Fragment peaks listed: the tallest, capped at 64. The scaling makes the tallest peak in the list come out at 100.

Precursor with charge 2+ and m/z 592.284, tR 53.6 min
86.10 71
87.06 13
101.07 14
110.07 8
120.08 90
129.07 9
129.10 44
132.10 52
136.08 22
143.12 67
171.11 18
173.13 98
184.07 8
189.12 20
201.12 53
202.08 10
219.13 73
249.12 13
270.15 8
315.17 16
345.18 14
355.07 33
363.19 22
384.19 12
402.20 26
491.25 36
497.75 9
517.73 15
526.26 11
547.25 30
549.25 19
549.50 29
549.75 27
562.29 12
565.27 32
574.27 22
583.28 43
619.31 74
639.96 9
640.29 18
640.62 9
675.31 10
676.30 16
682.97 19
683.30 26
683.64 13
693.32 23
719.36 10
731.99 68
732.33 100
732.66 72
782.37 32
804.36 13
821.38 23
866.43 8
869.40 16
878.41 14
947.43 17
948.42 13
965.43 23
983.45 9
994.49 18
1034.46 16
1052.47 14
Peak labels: 86.10 is immonium L/I, 87.06 is immonium N, 101.07 is immonium Q, 129.07 is internal GA, 132.10 is y1, 136.08 is immonium Y, 173.13 is a2, 184.07 is internal NS-H2O, 201.12 is b2, 202.08 is internal NS, 219.13 is y2, 315.17 is b3, 345.18 is y4-H2O, 363.19 is y4, 384.19 is b4-H2O, 402.20 is b4, 491.25 is y5, 547.25 is b5-H2O, 562.29 is y6, 565.27 is b5, 583.28 is precursor-H2O^2, 619.31 is y7, 675.31 is b7-H2O, 676.30 is b7-NH3, 693.32 is b7, 782.37 is y8, 804.36 is b8-NH3, 821.38 is b8, 869.40 is y9, 878.41 is b9, 947.43 is b10-H2O, 965.43 is b10, 983.45 is y10, 1034.46 is b11-H2O, 1052.47 is b11
Suggested sequence: SLNSYGAQGSSL (prob. 99%)
Chemical formula: C49H78N14O20 | Monoisotopic mass: 1182.5517 Da | From protein: RNA-binding protein 14 (RBM14, Q96PK6) | Position in protein: 327-338 | Organism: Homo sapiens | Measured neutral mass: 1182.553 Da

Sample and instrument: Sample: Homo sapiens. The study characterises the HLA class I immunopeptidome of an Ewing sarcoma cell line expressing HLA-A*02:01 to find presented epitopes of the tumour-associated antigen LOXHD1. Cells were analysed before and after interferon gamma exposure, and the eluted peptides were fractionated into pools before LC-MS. Sample details: run type: fraction series; strain: SK-N-MC expressing HLA-A*02:01; material: cells; health: Ewing sarcoma; treatment: interferon gamma; dose: 100 IU/mL; time: 24 h; extract: HLA class I peptides (bb7.2 immunoprecipitation); fraction: 4. Enzyme field: none; sample not digested. Setup: Orbitrap Fusion, HCD.